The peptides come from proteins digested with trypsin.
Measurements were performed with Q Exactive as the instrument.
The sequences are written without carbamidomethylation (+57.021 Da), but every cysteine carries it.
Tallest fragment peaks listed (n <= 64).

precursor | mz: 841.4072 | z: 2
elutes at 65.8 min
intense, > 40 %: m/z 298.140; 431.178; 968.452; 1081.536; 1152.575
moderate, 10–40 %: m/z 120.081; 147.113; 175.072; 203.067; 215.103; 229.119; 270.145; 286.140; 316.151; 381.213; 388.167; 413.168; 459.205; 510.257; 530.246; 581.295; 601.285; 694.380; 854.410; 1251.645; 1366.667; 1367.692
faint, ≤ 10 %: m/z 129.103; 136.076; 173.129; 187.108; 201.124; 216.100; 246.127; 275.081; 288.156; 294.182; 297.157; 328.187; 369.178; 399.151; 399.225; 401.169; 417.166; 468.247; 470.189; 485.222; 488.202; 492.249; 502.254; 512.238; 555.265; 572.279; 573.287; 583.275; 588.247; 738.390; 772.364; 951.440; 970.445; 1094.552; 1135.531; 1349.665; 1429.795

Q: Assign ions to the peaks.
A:
m/z 120.081: F immonium
m/z 129.103: y(1)-H2O
m/z 147.113: y(1)
m/z 173.129: internal-SI-CO
m/z 175.072: a(2)
m/z 187.108: internal-DV-CO
m/z 201.124: internal-SI
m/z 203.067: b(2)
m/z 215.103: internal-DV
m/z 229.119: internal-ID
m/z 275.081: internal-NC
m/z 286.140: internal-DVA
m/z 288.156: a(3)
m/z 294.182: y(2)
m/z 298.140: b(3)-H2O
m/z 316.151: b(3)
m/z 328.187: internal-IDV
m/z 381.213: y(3)
m/z 388.167: internal-INC
m/z 399.225: internal-IDVA
m/z 413.168: b(4)-H2O
m/z 431.178: b(4)
m/z 459.205: internal-AINC
m/z 492.249: y(4)-H2O
m/z 502.254: a(5)
m/z 510.257: y(4)
m/z 512.238: b(5)-H2O
m/z 530.246: b(5)
m/z 573.287: a(6)
m/z 581.295: y(5)
m/z 583.275: b(6)-H2O
m/z 601.285: b(6)
m/z 694.380: y(6)
m/z 854.410: y(7)
m/z 968.452: y(8)
m/z 1081.536: y(9)
m/z 1152.575: y(10)
m/z 1251.645: y(11)
m/z 1366.667: y(12)

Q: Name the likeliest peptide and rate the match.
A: DSIDVAINCIAESFK (99%)

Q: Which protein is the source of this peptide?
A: RING-CH-type domain-containing protein (MDCFG202_LOCUS389565, A0A9N8WV03, Gibberella zeae), residues 596 to 610 (shared; other genes: 1).

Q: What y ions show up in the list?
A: y1, y2, y3, y4, y5, y6, y7, y8, y9, y10, y11 and y12.

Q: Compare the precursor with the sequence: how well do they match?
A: We calculate m/z 841.4087, so the error is -1.8 ppm.

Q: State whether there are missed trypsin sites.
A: None present.